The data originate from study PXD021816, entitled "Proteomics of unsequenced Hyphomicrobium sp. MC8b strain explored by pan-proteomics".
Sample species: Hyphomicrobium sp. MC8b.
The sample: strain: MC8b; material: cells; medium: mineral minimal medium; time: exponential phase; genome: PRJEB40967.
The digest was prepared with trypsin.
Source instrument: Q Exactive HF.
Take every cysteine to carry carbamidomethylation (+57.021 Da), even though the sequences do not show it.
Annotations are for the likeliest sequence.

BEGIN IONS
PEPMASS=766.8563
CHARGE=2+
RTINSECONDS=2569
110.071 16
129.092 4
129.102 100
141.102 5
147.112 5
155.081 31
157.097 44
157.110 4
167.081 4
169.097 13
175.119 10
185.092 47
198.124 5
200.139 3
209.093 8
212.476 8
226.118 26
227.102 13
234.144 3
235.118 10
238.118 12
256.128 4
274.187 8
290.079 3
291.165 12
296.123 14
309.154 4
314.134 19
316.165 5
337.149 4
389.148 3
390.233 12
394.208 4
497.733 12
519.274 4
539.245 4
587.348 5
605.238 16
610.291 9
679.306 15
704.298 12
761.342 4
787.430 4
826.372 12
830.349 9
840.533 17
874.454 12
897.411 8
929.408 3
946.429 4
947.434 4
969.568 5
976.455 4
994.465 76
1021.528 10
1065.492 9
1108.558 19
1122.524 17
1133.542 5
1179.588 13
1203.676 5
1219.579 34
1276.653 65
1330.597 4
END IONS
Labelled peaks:
147.112  y1 +K
234.144  y2 +S
291.165  y3 +G
390.233  y4 +V
519.274  y5 +E
679.306  y6 +C
826.372  y7 +F
897.411  y8 +A
994.465  y9 +P
497.733  y9^2+
1065.492  y10 +A
1122.524  y11 +G
1219.579  y12 +P
610.291  y12^2+
185.092  b2 +SP
314.134  b3 +E
539.245  b6 +PGA
129.102  y1-H2O
976.455  y9-H2O
1330.597  y13-H2O
167.081  b2-H2O
296.123  b3-H2O
157.097  a2
141.102  int(AP-CO)
155.081  int(PG)
169.097  int(AP)
209.093  int(PE-H2O)
226.118  int(PGA)
227.102  int(PE)
290.079  int(CE)
316.165  int(PAF)
389.148  int(CEV)
394.208  int(PGAPA)
605.238  int(PAFCE)
Sequence: SPEPGAPAFCEVGSK (almost certain)
Chemical formula: C66H101N17O23S | Error: +0.2 ppm | Protein: Biotin carboxyl carrier protein of acetyl-CoA carboxylase (HYPDE_27673, N0B159) | Precursor neutral mass: 1531.698 Da | Order taken from the database: S1-P2